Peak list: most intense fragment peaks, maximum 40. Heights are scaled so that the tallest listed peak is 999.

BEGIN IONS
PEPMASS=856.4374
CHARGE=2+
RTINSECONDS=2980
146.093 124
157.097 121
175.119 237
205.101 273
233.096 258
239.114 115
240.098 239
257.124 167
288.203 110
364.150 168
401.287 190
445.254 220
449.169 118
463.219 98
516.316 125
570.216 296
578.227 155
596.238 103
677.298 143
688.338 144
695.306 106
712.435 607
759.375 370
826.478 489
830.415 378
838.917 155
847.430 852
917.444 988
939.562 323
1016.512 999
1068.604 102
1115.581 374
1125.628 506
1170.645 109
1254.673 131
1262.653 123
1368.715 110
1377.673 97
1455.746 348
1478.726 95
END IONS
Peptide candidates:
1. QQSNEGEINPVDILR | confident, 99%
Molecular formula: C71H118N22O27
Calculated monoisotopic mass: 1710.8537 Da
Bonds covered: 12 of 14
Species: Photorhabdus laumondii
Neutral mass: 1710.860 Da
Stretches of unproven order: P10-V11
Marked peaks:
- y1, 175.119
- y2, 288.203
- y3, 401.287
- y4, 516.316
- y6, 712.435
- y7, 826.478
- y8, 939.562
- y9, 1068.604
- y10, 1125.628
- y11, 1254.673
- y12, 1368.715
- y13, 1455.746
- b2, 257.124
- b2-H2O, 239.114
- b2-NH3, 240.098
- b5-NH3, 570.216
- precursor-H2O^2+, 847.430

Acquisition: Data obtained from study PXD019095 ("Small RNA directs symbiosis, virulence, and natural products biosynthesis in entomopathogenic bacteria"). Source organism: Photorhabdus laumondii. Peptides were generated by digestion with trypsin. Instrument: Q Exactive.